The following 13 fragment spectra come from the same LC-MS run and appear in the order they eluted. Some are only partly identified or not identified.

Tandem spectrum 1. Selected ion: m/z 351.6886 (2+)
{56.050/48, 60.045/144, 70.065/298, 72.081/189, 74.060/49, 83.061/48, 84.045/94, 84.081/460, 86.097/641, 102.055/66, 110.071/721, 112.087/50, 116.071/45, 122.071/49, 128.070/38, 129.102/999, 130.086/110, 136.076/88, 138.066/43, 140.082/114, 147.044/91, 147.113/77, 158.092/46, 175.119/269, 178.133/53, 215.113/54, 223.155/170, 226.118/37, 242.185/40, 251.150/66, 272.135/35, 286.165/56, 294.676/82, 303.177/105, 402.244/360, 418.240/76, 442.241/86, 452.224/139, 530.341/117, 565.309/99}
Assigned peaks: none made
Plausible peptides: unknown
Observed mass: 701.363 Da

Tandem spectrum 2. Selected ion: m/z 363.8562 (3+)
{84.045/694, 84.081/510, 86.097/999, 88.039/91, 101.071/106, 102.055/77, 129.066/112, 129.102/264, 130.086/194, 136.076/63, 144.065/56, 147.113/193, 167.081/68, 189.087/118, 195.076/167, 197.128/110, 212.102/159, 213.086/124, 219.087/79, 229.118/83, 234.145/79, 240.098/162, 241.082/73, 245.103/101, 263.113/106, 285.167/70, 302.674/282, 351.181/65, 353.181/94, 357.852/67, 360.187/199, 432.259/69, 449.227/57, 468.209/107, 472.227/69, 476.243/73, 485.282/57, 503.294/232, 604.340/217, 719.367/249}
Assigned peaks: imm E-H2O = 84.05 | imm K-NH3 = 84.08 | imm L/I = 86.10 | imm D = 88.04 | a1 = 101.07 | imm E = 102.06 | y1-H2O = 129.10 | y1-NH3 = 130.09 | y1 = 147.11 | internal ID = 229.12 | b2-H2O = 240.10 | b2-NH3 = 241.08 | y5²⁺ = 302.67 | y6-H2O²⁺ = 351.18 | b3-H2O = 353.18 | p-H2O³⁺ = 357.85 | y6²⁺ = 360.19 | y3 = 432.26 | b4-H2O = 468.21 | b8²⁺ = 472.23 | y4-H2O = 485.28 | y4 = 503.29 | y5 = 604.34 | y6 = 719.37
Plausible peptides:
1) QEIDTAREK	firm, 99%
Bond coverage: 5 of 8 | Observed mass: 1088.547 Da | Residues whose order the peaks leave open: Q1-I3, R7-E8

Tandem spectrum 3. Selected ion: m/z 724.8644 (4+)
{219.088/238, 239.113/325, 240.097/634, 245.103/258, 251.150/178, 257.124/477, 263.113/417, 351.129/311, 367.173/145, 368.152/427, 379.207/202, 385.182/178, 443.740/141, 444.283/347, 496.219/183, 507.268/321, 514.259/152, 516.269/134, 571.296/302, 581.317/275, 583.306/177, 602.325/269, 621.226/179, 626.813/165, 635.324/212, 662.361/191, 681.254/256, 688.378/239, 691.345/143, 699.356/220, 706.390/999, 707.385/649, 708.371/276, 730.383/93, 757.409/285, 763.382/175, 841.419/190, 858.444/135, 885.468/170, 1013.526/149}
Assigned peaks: none made
Plausible peptides: not identified
Observed mass: 2895.428 Da

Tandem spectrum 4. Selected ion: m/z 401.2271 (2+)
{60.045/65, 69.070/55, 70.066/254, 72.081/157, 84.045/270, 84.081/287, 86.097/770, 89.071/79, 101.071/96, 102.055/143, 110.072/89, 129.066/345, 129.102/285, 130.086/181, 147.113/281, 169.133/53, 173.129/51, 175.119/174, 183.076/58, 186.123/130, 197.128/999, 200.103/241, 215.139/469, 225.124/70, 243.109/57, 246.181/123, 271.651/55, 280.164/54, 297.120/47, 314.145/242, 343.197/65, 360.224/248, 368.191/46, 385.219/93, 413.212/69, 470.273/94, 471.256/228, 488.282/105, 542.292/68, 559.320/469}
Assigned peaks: imm V = 72.08 | imm E-H2O = 84.05 | imm K-NH3 = 84.08 | imm L/I = 86.10 | imm Q = 101.07 | a1 = 102.06 | y1-H2O = 129.10 | y1-NH3 = 130.09 | y1 = 147.11 | internal AQ = 200.10 | a2 = 215.14 | b2-H2O = 225.12 | internal QN = 243.11 | y2 = 246.18 | y5-NH3²⁺ = 271.65 | y5²⁺ = 280.16 | internal AQN = 314.15 | y3-NH3 = 343.20 | y3 = 360.22 | internal AQNV = 413.21 | y4-H2O = 470.27 | y4-NH3 = 471.26 | y4 = 488.28 | y5-NH3 = 542.29 | y5 = 559.32
Plausible peptides:
1) EIAQNVK	good, 95%
Bond coverage: 5 of 6 | Observed mass: 800.440 Da | Residues whose order the peaks leave open: E1-I2

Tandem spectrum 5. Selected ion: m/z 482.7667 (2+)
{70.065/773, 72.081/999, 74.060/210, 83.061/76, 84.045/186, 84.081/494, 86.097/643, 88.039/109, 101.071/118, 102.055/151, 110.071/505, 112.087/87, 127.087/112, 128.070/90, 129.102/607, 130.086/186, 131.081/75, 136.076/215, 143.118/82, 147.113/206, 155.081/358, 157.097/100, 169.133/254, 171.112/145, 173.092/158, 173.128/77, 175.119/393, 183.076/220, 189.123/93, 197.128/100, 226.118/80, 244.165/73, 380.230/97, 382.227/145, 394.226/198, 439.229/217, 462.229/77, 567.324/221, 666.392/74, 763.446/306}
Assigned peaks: imm K-NH3 = 84.08 | imm L/I = 86.10 | imm D = 88.04 | y1-H2O = 129.10 | y1-NH3 = 130.09 | y1 = 147.11 | b4 = 462.23
Plausible peptides:
1) KFADIGWK	tentative, 45%
Observed mass: 963.519 Da

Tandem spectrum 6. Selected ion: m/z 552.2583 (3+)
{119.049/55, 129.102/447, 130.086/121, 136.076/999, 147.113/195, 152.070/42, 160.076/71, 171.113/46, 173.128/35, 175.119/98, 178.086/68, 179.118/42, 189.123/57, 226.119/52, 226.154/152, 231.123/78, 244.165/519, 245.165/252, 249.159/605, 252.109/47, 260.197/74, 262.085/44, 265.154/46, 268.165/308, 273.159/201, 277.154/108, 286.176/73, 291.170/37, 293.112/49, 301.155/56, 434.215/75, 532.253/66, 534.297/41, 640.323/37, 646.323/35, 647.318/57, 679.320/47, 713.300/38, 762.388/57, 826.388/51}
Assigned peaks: none made
Plausible peptides: no peptide assigned
Observed mass: 1653.753 Da

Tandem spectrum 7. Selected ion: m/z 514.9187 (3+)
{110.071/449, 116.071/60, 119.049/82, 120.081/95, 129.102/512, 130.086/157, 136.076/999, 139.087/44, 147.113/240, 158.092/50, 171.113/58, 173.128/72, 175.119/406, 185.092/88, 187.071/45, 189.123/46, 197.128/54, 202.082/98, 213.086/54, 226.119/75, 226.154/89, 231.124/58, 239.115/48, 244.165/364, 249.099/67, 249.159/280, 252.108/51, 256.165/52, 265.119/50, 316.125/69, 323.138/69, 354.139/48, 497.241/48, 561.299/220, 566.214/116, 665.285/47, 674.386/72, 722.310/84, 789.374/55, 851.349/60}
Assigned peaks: none made
Plausible peptides: no reliable match
Observed mass: 1541.734 Da

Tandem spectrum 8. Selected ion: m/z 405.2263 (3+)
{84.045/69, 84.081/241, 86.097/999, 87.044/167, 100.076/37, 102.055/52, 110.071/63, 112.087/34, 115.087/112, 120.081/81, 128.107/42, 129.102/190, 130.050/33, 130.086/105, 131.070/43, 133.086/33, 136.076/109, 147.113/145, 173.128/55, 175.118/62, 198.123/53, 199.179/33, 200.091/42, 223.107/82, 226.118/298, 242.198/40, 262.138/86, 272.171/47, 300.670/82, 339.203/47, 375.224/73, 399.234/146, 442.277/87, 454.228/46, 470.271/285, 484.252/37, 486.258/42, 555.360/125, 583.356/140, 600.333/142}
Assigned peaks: none made
Plausible peptides: unknown
Observed mass: 1212.657 Da

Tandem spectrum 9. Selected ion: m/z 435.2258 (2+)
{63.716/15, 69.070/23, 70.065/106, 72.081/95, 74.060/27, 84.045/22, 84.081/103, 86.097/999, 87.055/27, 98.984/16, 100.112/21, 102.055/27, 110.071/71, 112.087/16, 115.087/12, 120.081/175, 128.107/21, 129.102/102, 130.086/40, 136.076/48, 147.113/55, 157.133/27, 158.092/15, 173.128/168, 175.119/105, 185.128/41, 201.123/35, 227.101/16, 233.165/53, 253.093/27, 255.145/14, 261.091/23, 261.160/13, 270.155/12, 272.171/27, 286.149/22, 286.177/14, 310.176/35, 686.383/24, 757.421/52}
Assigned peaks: none made
Plausible peptides: unassigned
Observed mass: 868.437 Da

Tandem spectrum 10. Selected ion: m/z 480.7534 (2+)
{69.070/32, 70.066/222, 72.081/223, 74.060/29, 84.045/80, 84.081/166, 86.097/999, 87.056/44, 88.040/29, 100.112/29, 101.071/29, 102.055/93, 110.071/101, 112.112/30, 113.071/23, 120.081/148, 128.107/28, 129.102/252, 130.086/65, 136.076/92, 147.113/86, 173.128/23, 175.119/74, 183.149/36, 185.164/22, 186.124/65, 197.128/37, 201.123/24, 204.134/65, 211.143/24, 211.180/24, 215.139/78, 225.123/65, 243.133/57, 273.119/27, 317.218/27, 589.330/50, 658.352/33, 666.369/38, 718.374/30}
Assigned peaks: imm T = 74.06 | imm E-H2O = 84.05 | imm K-NH3 = 84.08 | imm L/I = 86.10 | imm N = 87.06 | a1 = 102.06 | y1-H2O = 129.10 | y1-NH3 = 130.09 | y1 = 147.11 | y2-H2O = 186.12 | y4-NH3²⁺ = 201.12 | y2 = 204.13 | a2 = 215.14 | b2-H2O = 225.12 | b2 = 243.13 | internal GNT = 273.12 | y3 = 317.22 | y6 = 589.33 | y7 = 718.37
Plausible peptides:
1) [+42.0106]-SLEGNTLGK	good, 90%
Bond coverage: 5 of 8 | Observed mass: 959.492 Da | Residues whose order the peaks leave open: S1-L2, G4-T6

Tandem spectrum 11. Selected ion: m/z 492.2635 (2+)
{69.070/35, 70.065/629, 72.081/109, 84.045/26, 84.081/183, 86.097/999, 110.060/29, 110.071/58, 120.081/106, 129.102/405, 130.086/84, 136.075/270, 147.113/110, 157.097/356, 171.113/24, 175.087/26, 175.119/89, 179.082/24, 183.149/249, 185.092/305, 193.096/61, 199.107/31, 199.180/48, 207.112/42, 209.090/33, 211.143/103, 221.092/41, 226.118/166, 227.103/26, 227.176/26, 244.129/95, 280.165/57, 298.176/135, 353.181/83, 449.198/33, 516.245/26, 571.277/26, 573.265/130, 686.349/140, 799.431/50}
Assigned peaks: none made
Plausible peptides: no reliable match
Observed mass: 982.512 Da

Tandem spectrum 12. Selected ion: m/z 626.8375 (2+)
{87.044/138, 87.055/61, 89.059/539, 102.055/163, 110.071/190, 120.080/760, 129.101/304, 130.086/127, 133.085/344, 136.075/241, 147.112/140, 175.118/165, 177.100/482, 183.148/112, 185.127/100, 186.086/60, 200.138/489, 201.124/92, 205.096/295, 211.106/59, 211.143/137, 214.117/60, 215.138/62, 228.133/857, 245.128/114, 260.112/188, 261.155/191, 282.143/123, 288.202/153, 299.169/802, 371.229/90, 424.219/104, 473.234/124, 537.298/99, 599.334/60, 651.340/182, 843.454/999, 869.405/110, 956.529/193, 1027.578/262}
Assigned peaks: imm N = 87.06 | imm F = 120.08 | y1-H2O = 129.10 | y1-NH3 = 130.09 | imm Y = 136.08 | y1 = 147.11 | a2 = 177.10 | b2 = 205.10 | y2 = 261.16 | internal NAI = 299.17 | y3 = 424.22 | y4 = 537.30 | y5 = 651.34
Plausible peptides:
1) GFVNAINLYNK	firm, 99%
Bond coverage: 6 of 10 | Observed mass: 1251.660 Da | Residues whose order the peaks leave open: G1-F2, V3-I6

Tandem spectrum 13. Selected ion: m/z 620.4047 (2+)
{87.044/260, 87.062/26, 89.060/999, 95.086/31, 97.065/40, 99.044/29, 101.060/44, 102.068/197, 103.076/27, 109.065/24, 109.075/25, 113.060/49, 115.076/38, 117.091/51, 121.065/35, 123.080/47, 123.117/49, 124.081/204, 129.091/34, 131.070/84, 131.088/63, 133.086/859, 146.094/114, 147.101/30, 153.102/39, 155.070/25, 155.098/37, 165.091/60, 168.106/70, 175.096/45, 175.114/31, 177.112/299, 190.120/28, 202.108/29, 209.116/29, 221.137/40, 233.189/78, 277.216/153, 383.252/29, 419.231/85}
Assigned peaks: none made
Plausible peptides: unidentified
Observed mass: 1238.795 Da

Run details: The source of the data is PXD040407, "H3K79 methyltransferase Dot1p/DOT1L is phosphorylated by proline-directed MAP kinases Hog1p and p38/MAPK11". Taxonomy: Saccharomyces cerevisiae. Peptides analysed by nano-LC-MS/MS with HCD on an Orbitrap (Q Exactive). Sample details: material: purified Dot1p protein (gel band). Protein digestion was performed with trypsin. Analysis was carried out on Q Exactive HF.